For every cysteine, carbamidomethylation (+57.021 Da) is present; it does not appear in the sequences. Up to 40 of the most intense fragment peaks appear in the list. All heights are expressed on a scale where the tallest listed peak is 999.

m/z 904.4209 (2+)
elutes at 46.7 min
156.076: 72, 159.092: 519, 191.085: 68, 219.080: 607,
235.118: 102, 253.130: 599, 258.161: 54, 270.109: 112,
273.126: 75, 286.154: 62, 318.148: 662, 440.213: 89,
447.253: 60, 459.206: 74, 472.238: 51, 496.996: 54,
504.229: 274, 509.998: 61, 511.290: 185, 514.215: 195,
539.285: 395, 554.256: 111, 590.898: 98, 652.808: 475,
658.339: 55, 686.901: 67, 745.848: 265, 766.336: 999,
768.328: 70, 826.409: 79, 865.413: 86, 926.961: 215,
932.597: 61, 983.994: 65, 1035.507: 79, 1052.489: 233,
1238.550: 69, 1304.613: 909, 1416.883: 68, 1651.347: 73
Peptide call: SMVWPGDGLVPDTAEPH
Match confidence: 99%
PTMs: none
Elemental formula: C80H118N20O26S
Monoisotopic mass: 1806.8247 Da
Precursor error: +1.4 ppm
Matched intensity: 79%
Species: Homo sapiens
Ion assignments: 156.076 (y1); 253.130 (y2); 554.256 (y5); 766.336 (y7); 1035.507 (y10); 1304.613 (y13); 652.808 (y13^2+); 745.848 (y14^2+); 219.080 (b2); 318.148 (b3); 504.229 (b4); 235.118 (y2-H2O); 191.085 (a2); 258.161 (internal-VW-CO); 270.109 (internal-PGD); 286.154 (internal-VW); 440.213 (internal-PGDGL); 514.215 (internal-PDTAE); 539.285 (internal-PGDGLV); 159.092 (immonium W)

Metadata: Sample: Homo sapiens. For these spectra the fragmentation method was HCD.